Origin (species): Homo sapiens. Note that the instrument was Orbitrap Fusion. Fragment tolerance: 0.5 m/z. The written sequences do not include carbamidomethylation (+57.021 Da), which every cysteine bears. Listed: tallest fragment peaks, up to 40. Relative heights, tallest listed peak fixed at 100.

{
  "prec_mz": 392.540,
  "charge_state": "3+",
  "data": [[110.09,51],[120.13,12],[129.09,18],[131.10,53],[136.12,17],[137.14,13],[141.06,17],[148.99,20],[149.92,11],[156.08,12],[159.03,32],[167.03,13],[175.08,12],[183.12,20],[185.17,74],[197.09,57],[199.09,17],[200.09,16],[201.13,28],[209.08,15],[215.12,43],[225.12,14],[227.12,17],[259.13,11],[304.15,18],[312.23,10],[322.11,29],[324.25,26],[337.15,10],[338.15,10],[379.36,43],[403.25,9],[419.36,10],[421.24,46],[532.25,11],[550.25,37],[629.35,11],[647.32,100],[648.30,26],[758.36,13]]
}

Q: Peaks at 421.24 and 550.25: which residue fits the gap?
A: They sit 129.01 apart, and that matches glutamate (E) (residue mass 129.04).

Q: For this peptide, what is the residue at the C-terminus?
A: Arginine [R].

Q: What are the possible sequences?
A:
1) ELSAQPEVHR[Label:13C(6)15N(4)] (confident)

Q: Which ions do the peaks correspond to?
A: y1 +R[Label:13C(6)15N(4)] 185.17 | y2 +H 322.11 | y3 +V 421.24 | y4 +E 550.25 | y5 +P 647.32 | y5^2+ 324.25 | y2-H2O 304.15 | y3-H2O 403.25 | y4-H2O 532.25 | y5-H2O 629.35 | y6-NH3 758.36 | y6-H2O^2+ 379.36 | b2-H2O 225.12 | a2 215.12 | b3-H2O or y8^3+ 312.23 | imm. H 110.09 | y5 isotope 648.30